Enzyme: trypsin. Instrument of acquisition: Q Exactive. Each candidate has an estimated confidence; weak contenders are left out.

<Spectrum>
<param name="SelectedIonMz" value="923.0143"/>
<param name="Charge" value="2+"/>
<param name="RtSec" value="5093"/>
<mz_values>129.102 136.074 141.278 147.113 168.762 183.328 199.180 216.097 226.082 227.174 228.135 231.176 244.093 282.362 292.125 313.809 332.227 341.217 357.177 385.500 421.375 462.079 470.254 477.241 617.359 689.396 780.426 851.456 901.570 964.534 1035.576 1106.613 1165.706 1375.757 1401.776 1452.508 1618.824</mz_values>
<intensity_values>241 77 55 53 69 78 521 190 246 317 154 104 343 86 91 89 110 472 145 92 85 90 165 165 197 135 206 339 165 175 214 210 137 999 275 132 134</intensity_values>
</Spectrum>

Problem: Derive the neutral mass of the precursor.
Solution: 1844.014 Da, calculated as (m/z − 1.00728) × 2.

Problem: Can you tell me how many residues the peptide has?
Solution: 18 residues long.

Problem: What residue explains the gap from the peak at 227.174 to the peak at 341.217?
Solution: The gap is 114.043, which matches asparagine (N), residue mass 114.043.

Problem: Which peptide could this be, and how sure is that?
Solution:
1) IINEPTAAALAYGLDKGK (prob. 99%)

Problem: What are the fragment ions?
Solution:
129.102 y1-H2O
136.074 imm(Y)
147.113 y1
199.180 a2
216.097 internal NE-CO
226.082 internal NE-H2O
227.174 b2
228.135 internal IN
244.093 internal NE
292.125 internal AYG
332.227 y3
341.217 b3
357.177 internal INE
470.254 b4
617.359 y6
780.426 y7
851.456 y8
964.534 y9
1035.576 y10
1106.613 y11
1375.757 y14
1618.824 y16

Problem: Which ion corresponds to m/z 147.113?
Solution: What appears at m/z 147.113 is y1, namely the last residue (K), charge 1+.

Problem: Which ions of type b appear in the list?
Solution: b2, b3 and b4.

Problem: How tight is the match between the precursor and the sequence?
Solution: By calculation the m/z is 923.0095, which means an error of +5.2 ppm.

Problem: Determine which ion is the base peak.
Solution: The ion at m/z 1375.757 is y14, corresponding to the last 14 residues (PTAAALAYGLDKGK), charge 1+.